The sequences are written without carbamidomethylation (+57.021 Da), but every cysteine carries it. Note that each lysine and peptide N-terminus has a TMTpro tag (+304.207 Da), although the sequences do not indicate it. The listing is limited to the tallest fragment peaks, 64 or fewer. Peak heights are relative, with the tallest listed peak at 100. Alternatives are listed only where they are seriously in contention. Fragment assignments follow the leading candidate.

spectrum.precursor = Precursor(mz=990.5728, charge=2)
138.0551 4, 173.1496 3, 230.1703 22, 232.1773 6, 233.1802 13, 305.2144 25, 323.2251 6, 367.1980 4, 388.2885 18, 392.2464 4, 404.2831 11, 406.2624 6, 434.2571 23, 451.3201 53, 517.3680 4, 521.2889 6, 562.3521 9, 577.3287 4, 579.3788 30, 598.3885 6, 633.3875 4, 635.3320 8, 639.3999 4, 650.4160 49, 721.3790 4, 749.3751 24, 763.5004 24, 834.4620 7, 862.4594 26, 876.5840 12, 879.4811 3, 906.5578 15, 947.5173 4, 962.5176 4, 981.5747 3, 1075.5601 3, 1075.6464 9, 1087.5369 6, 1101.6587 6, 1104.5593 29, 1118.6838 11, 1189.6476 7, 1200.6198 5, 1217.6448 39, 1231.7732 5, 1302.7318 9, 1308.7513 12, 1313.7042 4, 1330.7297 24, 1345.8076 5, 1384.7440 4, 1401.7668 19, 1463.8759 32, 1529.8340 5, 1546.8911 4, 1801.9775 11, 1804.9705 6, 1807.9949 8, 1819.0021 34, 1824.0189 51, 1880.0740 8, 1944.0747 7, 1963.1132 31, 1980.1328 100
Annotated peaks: 451.3201 y1+, 579.3788 y2+, 650.4160 y3+, 763.5004 y4+, 876.5840 y5+, 1118.6838 y7+, 1231.7732 y8+, 1345.8076 y9+, 1546.8911 y11+, 434.2571 b1+, 521.2889 b2+, 635.3320 b3+, 749.3751 b4+, 862.4594 b5+, 1104.5593 b7+, 1217.6448 b8+, 1330.7297 b9+, 1401.7668 b10+, 1529.8340 b11+, 562.3521 y2-NH3+, 633.3875 y3-NH3+, 1101.6587 y7-NH3+, 1087.5369 b7-NH3+, 1200.6198 b8-NH3+, 1313.7042 b9-NH3+, 1384.7440 b10-NH3+, 406.2624 a1+, 721.3790 a4+, 834.4620 a5+, 1189.6476 a8+, 1302.7318 a9+, 981.5747 prec-H2O++, 1980.1328 prec+, 305.2144 intact tag
Ranked matches: {"ESNNLQNLLAQK": "99%"}
Mods: only the fixed ones
Molecular formula: C73[13C]14H148N20[15N]4O27
Monoisotopic mass: 1979.1297 Da
Cleavages seen: 10 of 11
Protein: Epidermal growth factor receptor substrate 15 isoform X1 (EPS15, A0A9F2WF17)
Organism: Python bivittatus
Observed mass: 1979.131 Da
Stretches of unproven order: Q6-N7

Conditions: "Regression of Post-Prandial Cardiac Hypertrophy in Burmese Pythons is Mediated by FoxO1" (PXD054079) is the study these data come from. Sampled organism(s): Python bivittatus. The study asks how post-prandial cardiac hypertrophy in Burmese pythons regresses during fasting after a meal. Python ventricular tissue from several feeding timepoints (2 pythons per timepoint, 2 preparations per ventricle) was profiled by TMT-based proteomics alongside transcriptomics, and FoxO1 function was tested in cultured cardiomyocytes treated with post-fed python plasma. Proteins were subjected to digestion with trypsin. The instrument in this experiment was Q Exactive HF-X. Charge deconvolution was applied to those fragments whose charge was readable.